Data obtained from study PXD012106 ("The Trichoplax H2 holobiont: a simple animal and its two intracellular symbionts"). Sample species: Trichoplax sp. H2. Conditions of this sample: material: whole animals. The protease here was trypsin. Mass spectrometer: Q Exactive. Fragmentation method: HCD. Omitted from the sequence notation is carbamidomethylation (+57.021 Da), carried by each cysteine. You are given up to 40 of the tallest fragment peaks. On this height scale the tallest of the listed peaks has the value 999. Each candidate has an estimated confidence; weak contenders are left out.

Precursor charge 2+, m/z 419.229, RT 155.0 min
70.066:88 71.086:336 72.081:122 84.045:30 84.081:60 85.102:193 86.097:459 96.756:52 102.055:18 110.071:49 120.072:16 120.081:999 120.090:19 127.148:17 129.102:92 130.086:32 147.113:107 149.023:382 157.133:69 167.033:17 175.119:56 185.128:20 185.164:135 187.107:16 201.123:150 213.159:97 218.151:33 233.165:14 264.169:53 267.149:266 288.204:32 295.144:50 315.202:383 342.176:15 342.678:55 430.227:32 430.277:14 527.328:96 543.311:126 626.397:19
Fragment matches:
| m/z | ion |
|---|---|
| 70.07 | immonium P |
| 84.08 | immonium K-NH3 |
| 86.10 | immonium L/I |
| 120.08 | immonium F |
| 129.10 | y1-H2O |
| 130.09 | y1-NH3 |
| 147.11 | y1 |
| 201.12 | y2-NH3 |
| 218.15 | y2 |
| 267.15 | a2 |
| 295.14 | b2 |
| 315.20 | y3 |
| 430.23 | y4 |
| 543.31 | y5 |
Best hit: FFIDPAK
Certainty: 99%
Alternative assignments: none found
Modified residues: none
Chemical formula: C42H60N8O10
Cleavages seen: 5 of 6
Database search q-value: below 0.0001
From protein: H/ACA ribonucleoprotein complex subunit (TRIADDRAFT_55741, B3RVQ8)
Protein positions: 125-131
Neutral mass: 836.443 Da
Order taken from the database: none